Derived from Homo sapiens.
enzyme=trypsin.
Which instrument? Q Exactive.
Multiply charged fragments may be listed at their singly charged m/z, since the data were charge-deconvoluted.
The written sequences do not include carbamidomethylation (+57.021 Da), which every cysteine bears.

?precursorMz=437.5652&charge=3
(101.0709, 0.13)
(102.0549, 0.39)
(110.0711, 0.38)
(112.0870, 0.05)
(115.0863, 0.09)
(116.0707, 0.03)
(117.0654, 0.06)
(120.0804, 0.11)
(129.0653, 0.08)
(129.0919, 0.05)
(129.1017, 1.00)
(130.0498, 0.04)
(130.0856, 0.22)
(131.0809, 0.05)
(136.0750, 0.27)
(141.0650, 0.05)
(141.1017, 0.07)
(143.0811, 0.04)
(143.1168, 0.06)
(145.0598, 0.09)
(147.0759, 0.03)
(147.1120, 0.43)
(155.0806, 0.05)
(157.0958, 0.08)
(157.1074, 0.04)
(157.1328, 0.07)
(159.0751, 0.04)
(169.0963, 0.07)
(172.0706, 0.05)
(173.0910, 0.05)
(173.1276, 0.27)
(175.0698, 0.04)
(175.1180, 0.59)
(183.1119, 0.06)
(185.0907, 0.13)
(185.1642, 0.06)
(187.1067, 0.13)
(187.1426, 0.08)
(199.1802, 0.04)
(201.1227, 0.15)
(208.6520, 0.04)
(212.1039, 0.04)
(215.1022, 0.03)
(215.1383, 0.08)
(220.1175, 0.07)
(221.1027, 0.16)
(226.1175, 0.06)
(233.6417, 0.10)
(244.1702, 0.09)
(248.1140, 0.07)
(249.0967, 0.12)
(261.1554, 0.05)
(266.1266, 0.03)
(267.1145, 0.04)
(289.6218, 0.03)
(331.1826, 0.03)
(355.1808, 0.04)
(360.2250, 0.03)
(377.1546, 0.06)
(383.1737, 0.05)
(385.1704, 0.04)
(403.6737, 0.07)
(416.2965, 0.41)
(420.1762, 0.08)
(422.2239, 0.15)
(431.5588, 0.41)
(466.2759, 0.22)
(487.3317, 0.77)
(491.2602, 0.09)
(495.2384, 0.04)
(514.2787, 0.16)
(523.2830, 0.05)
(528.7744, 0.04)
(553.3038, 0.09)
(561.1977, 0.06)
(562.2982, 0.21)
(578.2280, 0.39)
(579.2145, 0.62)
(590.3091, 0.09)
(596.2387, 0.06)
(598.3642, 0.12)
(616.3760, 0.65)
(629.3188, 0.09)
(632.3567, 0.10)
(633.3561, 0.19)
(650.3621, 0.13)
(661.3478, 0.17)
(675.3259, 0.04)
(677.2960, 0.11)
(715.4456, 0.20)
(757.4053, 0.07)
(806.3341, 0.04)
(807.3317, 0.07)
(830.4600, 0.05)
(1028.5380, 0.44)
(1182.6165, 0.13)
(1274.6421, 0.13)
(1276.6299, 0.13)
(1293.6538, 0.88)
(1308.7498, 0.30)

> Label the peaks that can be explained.
175.1180 [y1 +R], 416.2965 [y3 +LK], 208.6520 [y3^2+], 487.3317 [y4 +A], 244.1702 [y4^2+], 616.3760 [y5 +E], 715.4456 [y6 +V], 523.2830 [y9^2+ +QSD], 1182.6165 [y10 +H], 266.1266 [b2 +QH], 596.2387 [b5 +QSD], 157.1074 [y1-H2O], 598.3642 [y5-H2O], 1028.5380 [y9-NH3], 514.2787 [y9-H2O^2+], 248.1140 [b2-H2O], 249.0967 [b2-NH3], 377.1546 [b3-NH3], 578.2280 [b5-H2O], 579.2145 [b5-NH3], 289.6218 [b5-H2O^2+], 677.2960 [b6-H2O], 806.3341 [b7-H2O], 807.3317 [b7-NH3], 403.6737 [b7-H2O^2+], 101.0709 [a1], 431.5588 [precursor-H2O^3+], 187.1067 [int(DV-CO)], 215.1022 [int(DV)], 102.0549 [imm. E], 110.0711 [imm. H], 112.0870 [imm. R-NH3]

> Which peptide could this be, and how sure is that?
QHQSDVEALKR, 99%

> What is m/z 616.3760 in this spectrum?
m/z 616.3760 is due to y5, that is, the last 5 residues (EALKR), charge 1+.